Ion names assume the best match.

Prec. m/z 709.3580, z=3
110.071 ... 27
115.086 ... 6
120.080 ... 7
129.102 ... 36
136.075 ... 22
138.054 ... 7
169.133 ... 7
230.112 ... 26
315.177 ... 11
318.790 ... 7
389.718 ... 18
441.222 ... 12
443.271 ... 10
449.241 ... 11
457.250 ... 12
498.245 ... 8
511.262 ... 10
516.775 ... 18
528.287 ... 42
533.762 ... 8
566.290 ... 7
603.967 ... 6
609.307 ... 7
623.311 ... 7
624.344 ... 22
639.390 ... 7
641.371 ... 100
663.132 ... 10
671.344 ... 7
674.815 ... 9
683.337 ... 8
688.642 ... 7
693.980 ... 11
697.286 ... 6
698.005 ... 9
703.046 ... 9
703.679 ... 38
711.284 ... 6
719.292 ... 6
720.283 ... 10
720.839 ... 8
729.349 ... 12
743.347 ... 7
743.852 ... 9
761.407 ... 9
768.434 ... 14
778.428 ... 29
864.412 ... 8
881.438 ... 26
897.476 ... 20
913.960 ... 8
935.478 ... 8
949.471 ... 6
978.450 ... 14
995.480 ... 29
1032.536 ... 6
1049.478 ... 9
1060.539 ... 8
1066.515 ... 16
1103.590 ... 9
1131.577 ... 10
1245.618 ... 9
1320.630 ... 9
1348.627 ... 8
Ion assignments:
ion	m/z
imm(H)	110.071
imm(Y)	136.075
y2	230.112
b3	315.177
y7 2+	389.718
y8 2+	441.222
b4	443.271
b8 2+	449.241
y4	457.250
y9 2+	498.245
y5-NH3	511.262
y5	528.287
y10 2+	533.762
b10 2+	566.290
b11 2+	623.311
y6-NH3	624.344
b6	639.390
y6	641.371
b12 2+	674.815
parent-NH3 3+	703.679
b13 2+	743.347
b13 2+ 13C	743.852
y7-NH3	761.407
b7	768.434
y7	778.428
y8-NH3	864.412
y8	881.438
b8	897.476
y9-NH3	978.450
y9	995.480
a9	1032.536
b9	1060.539
y10	1066.515
b10	1131.577
b11	1245.618
a12	1320.630
b12	1348.627
Candidate: GTRKPVEEYANCHLARAPN - 99%
PTMs: none
Explained intensity: 72%
Bonds covered: 13 of 18
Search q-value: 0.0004
Protein: Serotransferrin (TF, P02787)
Position in protein: 585-603
Residues whose order the peaks leave open: G1-R3, P5-V6, R16-A17, P18-N19

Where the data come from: Taxon: Homo sapiens. Experimental condition: material: tumor tissue; clinical group: clear cell renal cell carcinoma; extract: HLA class II peptides (Tü39 and L243 immunoprecipitation). No protease step here; the peptides were measured undigested. Measured on LTQ Orbitrap (HCD).